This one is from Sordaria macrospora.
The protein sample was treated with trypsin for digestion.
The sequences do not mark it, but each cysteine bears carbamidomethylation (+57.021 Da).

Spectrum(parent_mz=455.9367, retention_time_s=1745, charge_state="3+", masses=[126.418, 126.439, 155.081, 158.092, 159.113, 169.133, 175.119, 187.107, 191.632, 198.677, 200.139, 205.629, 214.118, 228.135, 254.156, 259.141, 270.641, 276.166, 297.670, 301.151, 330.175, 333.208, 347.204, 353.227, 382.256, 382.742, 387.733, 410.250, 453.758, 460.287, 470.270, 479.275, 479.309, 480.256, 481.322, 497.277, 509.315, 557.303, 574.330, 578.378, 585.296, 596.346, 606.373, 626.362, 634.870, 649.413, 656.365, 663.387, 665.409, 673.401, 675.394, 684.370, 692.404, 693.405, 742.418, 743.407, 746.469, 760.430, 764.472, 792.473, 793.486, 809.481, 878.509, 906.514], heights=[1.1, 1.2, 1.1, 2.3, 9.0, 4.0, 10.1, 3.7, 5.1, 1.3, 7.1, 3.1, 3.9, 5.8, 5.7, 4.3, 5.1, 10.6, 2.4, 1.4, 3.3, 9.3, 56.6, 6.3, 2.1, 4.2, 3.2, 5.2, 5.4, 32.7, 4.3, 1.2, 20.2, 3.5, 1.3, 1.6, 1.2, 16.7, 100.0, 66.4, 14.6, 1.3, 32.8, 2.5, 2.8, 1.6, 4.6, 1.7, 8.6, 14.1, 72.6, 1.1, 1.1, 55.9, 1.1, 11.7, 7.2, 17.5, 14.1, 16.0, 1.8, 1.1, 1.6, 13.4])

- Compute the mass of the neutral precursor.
  1364.788 Da [(m/z − 1.00728) × 3].

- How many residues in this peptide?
  13 residues long.

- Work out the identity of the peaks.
  175.119 y1+
276.166 y2+
347.204 y3+
460.287 y4+
574.330 y5+
673.401 y6+
760.430 y7+
634.870 y12++
353.227 b3+
410.250 b4+
205.629 b4++
254.156 b5++
606.373 b6+
693.405 b7+
792.473 b8+
906.514 b9+
453.758 b9++
596.346 b12++
158.092 y1-NH3+
259.141 y2-NH3+
330.175 y3-NH3+
557.303 y5-NH3+
742.418 y7-H2O+
743.407 y7-NH3+
470.270 y9-NH3++
626.362 y12-NH3++
675.394 b7-H2O+
387.733 b8-H2O++
169.133 a2+
382.256 a4+
578.378 a6+
665.409 a7+
764.472 a8+
155.081 internal-GP
159.113 internal-VS-CO
187.107 internal-VS
200.139 internal-NL-CO
214.118 internal-VN
228.135 internal-NL
301.151 internal-SVN

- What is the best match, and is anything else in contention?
  * PVRGPVSVNLATR [99%]

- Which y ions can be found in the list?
  y1, y2, y3, y4, y5, y6, y7 and y12.

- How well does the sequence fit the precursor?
  Theory gives m/z 455.9369; the error is then -0.4 ppm.